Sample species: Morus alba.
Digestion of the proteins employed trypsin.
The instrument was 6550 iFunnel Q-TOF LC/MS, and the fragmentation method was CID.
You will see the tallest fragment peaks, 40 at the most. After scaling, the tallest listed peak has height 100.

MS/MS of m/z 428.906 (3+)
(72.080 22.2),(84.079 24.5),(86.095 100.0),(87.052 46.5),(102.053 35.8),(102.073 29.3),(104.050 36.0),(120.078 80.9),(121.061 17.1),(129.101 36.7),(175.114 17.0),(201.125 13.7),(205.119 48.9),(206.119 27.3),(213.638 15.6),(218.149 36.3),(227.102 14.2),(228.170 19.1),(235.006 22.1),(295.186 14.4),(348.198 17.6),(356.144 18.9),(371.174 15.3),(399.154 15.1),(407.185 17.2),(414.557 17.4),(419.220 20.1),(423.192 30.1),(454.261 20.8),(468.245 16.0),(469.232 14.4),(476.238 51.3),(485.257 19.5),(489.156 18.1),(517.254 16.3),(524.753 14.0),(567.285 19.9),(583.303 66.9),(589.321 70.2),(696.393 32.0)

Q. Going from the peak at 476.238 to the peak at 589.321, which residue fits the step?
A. The gap comes to 113.083. The residue that fits is leucine or isoleucine (L/I), residue mass 113.084.

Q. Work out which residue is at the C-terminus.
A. Lysine (K).

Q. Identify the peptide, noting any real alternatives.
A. KVPEELLEEAK - very strong, 99%

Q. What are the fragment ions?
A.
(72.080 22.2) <imm V>,(84.079 24.5) <n/a>,(86.095 100.0) <imm L/I>,(87.052 46.5) <n/a>,(102.053 35.8) <n/a>,(102.073 29.3) <n/a>,(104.050 36.0) <n/a>,(120.078 80.9) <n/a>,(121.061 17.1) <n/a>,(129.101 36.7) <y1-H2O>,(175.114 17.0) <n/a>,(201.125 13.7) <y2-NH3>,(205.119 48.9) <n/a>,(206.119 27.3) <n/a>,(213.638 15.6) <n/a>,(218.149 36.3) <y2>,(227.102 14.2) <n/a>,(228.170 19.1) <b2>,(235.006 22.1) <n/a>,(295.186 14.4) <n/a>,(348.198 17.6) <n/a>,(356.144 18.9) <internal PEE>,(371.174 15.3) <n/a>,(399.154 15.1) <n/a>,(407.185 17.2) <n/a>,(414.557 17.4) <n/a>,(419.220 20.1) <n/a>,(423.192 30.1) <n/a>,(454.261 20.8) <b4>,(468.245 16.0) <n/a>,(469.232 14.4) <internal PEEL>,(476.238 51.3) <y4>,(485.257 19.5) <internal EELL>,(489.156 18.1) <n/a>,(517.254 16.3) <n/a>,(524.753 14.0) <n/a>,(567.285 19.9) <n/a>,(583.303 66.9) <b5>,(589.321 70.2) <y5>,(696.393 32.0) <b6>

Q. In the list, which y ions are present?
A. y2, y4 and y5.

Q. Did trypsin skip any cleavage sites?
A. Yes; the enzyme missed 1, after K1.

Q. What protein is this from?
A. Proteasome subunit alpha type (L484_013680, W9QQK4, Morus notabilis), residues 226 to 236.

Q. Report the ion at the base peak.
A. The ion imm L/I accounts for m/z 86.095: the immonium ion of leucine or isoleucine.